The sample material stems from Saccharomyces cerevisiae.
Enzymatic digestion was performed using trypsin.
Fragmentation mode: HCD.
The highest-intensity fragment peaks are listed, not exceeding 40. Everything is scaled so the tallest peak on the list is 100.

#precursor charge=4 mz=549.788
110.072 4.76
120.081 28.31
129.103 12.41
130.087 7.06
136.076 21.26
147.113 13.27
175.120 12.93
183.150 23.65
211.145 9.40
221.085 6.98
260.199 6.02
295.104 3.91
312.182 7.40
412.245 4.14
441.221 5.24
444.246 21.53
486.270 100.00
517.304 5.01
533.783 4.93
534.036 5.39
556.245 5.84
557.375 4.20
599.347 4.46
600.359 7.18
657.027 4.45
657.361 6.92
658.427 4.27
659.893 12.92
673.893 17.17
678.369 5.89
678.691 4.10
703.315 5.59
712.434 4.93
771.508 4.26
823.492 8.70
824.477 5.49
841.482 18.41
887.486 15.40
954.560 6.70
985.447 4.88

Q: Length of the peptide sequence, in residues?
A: Its length is 17 residues.

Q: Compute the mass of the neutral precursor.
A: (m/z − 1.00728) × 4 = 2195.123 Da.

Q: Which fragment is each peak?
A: {"175.120": "y1", "312.182": "y2", "441.221": "y3", "556.245": "y4", "703.315": "y5", "678.369": "y16 3+", "600.359": "b10 2+", "673.893": "b11 2+", "110.072": "Imm-H", "120.081": "Imm-F", "136.076": "Imm-Y"}

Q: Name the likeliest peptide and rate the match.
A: YFRPIIVRPGFM[+15.9949]FDEHR
Probability correct: 99%

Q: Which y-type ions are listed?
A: y1, y2, y3, y4, y5 and y16.

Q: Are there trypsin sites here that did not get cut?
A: No, none.

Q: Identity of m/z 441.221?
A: For m/z 441.221, the assignment is y3: the last 3 residues (EHR), charge 1+.